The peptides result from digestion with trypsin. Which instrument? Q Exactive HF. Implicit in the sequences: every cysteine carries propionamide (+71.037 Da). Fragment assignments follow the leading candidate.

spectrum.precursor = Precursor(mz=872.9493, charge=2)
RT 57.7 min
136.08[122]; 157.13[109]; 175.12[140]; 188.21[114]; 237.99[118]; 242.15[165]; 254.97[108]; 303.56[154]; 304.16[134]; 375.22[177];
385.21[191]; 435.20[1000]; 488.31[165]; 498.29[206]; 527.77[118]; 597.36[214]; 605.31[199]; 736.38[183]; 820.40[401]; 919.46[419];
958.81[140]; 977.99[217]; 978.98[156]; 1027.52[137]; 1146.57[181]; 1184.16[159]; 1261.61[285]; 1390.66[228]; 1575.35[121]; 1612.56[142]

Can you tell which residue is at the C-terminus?
Arginine, written R.

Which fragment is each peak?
[(175.12, "y1"), (435.20, "y3"), (605.31, "y5"), (820.40, "y7"), (919.46, "y8"), (1261.61, "y11"), (1390.66, "y12"), (242.15, "b3"), (157.13, "a2")]

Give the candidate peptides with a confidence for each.
AIGLEDQVVSQGIP(+15.99)M(+15.99)R (90%)